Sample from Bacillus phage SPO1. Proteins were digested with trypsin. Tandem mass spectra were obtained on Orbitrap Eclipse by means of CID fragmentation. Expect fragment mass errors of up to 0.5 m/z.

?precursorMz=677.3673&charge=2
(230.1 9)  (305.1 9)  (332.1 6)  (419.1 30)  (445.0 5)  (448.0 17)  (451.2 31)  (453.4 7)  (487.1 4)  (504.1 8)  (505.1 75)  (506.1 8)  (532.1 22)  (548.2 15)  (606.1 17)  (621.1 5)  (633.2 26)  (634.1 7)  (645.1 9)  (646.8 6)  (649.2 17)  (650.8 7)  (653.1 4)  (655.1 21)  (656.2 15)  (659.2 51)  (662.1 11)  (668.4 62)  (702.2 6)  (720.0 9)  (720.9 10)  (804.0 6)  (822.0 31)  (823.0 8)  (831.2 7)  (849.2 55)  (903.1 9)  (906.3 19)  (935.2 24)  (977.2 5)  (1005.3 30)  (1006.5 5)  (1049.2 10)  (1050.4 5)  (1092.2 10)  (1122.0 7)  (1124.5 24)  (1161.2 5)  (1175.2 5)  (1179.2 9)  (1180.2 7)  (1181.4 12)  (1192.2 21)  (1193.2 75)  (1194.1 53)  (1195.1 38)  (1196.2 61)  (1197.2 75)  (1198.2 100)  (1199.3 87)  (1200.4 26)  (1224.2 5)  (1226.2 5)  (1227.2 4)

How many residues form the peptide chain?
Number of residues: 10.

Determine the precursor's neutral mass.
1352.720 Da, found by subtracting 1.00728 from the m/z and multiplying the difference by 2.

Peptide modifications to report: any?
Yes. Modification entry: a TMTpro tag on the N-terminus.

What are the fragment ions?
y3-NH3 (332.1); b1 (419.1); y4 (448.0); y5-H2O (487.1); a2 (504.1); y5 (505.1); y5 iso1 (506.1); b2 (532.1); b3 (633.2); prec-H2O²⁺ (668.4); b4-H2O (702.2); y8 (822.0); y8 iso1 (823.0); b5-H2O (831.2); b5 (849.2); b6 (906.3); y9 (935.2); b7 (1005.3)

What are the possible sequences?
(+304.21)-NITSEGVSSR
Confidence: firm, 99%

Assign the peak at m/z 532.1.
m/z: 532.1 | Ion: b2 | Description: the first 2 residues (NI), charge 1+

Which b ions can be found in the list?
b1, b2, b3, b5, b6 and b7.